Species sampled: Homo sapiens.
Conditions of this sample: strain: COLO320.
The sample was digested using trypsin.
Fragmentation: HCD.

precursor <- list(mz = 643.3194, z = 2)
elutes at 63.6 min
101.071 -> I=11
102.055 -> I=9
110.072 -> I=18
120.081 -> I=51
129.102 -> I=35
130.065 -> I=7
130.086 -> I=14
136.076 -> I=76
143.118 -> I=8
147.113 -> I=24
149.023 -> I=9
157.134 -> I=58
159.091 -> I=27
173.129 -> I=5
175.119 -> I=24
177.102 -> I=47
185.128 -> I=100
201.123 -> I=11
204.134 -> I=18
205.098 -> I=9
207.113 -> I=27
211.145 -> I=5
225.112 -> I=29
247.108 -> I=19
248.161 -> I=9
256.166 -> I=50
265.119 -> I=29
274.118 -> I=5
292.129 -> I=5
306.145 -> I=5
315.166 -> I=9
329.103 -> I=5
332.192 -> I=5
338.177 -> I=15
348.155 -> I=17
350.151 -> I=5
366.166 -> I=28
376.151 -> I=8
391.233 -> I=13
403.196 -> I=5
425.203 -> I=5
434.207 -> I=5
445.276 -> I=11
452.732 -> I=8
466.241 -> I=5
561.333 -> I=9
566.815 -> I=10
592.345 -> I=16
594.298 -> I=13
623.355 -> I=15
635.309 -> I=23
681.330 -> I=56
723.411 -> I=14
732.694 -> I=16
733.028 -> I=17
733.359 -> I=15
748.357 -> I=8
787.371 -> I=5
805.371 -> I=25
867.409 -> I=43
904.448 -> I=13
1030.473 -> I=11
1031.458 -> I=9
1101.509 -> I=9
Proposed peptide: IAAYWSQQYR
Chance of being right: 99%
Protein: Trinucleotide repeat-containing gene 18 protein (TNRC18, O15417); Protein positions: 2230-2239; Organism: Homo sapiens
Fragment assignments: imm(Q) (101.07), imm(Y) (136.08), a(2) (157.13), imm(W) (159.09), y(1) (175.12), b(2) (185.13), b(3) (256.17), int WS (274.12), int QY (292.13), int AAY (306.15), int YW (350.15), y(6)-H2O++ (425.20), y(6)++ (434.21), y(3) (466.24), y(4) (594.30), y(5) (681.33), y(6) (867.41), y(7) (1030.47), y(8) (1101.51)